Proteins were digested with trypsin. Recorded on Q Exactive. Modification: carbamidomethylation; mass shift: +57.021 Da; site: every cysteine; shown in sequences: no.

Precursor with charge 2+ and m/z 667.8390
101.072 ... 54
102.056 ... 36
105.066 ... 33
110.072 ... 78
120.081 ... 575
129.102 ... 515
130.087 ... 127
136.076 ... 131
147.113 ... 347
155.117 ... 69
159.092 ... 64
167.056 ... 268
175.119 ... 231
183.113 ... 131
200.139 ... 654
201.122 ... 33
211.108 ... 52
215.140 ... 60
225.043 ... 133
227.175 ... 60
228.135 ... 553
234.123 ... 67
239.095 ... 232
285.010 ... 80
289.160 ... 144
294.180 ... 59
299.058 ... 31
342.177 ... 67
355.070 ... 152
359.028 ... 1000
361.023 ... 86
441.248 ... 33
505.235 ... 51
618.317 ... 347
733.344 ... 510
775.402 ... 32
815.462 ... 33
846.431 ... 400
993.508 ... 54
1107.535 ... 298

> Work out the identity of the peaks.
a(2) 200.139 | immonium F 120.081 | b(2) 228.135 | y(6) 733.344 | y(7) 846.431 | y(5) 618.317 | y(9) 1107.535 | y(1) 175.119 | y(2) 289.160 | internal-IS-H2O 183.113 | b(3) 342.177 | y(8) 993.508 | b(2)-NH3 211.108 | y(4) 505.235 | immonium E 102.056 | internal-IS 201.122

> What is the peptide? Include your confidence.
NLNFIDISENR
Probability: 99%

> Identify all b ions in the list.
b2 and b3.

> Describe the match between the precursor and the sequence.
Theory gives m/z 667.8386; the error is then +0.6 ppm.

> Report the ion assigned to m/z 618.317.
At m/z 618.317 the ion is y(5), which denotes the last 5 residues (ISENR), charge 1+.